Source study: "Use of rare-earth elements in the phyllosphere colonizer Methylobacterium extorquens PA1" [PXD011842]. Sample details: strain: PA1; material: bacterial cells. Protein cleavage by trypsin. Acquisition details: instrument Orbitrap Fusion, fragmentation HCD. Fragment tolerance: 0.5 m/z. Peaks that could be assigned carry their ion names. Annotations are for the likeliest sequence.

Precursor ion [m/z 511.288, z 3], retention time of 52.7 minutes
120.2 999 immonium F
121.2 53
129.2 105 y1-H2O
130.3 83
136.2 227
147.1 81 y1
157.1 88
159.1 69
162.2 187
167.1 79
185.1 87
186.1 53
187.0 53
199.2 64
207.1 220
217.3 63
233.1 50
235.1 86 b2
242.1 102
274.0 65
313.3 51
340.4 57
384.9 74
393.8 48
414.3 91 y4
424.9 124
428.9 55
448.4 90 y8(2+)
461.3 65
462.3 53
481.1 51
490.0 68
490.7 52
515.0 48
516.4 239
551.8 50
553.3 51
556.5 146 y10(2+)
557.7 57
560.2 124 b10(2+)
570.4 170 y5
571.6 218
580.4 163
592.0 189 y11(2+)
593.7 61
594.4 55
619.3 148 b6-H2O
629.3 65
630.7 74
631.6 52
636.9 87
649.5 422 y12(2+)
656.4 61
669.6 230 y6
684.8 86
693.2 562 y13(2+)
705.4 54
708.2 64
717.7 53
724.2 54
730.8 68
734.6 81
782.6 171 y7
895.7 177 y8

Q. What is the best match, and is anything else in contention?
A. FSDASELLVRPAVK (prob. 99%)

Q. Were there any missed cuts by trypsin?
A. No missed sites.